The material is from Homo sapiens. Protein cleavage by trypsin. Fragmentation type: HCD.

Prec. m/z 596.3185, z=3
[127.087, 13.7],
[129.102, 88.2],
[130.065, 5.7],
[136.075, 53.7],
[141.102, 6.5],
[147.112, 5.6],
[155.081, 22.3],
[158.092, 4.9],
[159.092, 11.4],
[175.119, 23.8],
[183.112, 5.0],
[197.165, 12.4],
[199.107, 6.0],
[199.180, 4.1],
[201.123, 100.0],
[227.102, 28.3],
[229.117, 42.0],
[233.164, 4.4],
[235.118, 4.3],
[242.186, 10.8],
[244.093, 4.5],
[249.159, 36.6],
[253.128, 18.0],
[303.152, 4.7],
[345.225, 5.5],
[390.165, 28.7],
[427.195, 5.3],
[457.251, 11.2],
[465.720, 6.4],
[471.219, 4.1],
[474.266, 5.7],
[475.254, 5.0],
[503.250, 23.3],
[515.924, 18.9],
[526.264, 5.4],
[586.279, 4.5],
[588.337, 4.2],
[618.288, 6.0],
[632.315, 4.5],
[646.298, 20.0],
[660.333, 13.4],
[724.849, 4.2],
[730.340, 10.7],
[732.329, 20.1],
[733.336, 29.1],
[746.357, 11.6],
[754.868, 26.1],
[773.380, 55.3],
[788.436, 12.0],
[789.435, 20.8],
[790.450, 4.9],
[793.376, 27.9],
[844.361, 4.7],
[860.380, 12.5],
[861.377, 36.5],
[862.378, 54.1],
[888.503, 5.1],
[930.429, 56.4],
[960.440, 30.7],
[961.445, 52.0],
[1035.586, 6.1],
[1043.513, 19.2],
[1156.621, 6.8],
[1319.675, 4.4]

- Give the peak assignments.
  Imm-Y (136.075) | y1-NH3 (158.092) | Imm-W (159.092) | y1 (175.119) | b2 (242.186) | internal PEY (390.165) | y7^2 (465.720) | internal IPEY (503.250) | y12^3 (515.924) | y5 (646.298) | y10^2 (660.333) | y11^2 (724.849) | y12^2 (773.380) | y6 (793.376) | y7 (930.429) | y8 (1043.513) | y10 (1319.675)

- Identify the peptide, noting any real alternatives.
  KIPEYLIHFNGWNR (99%)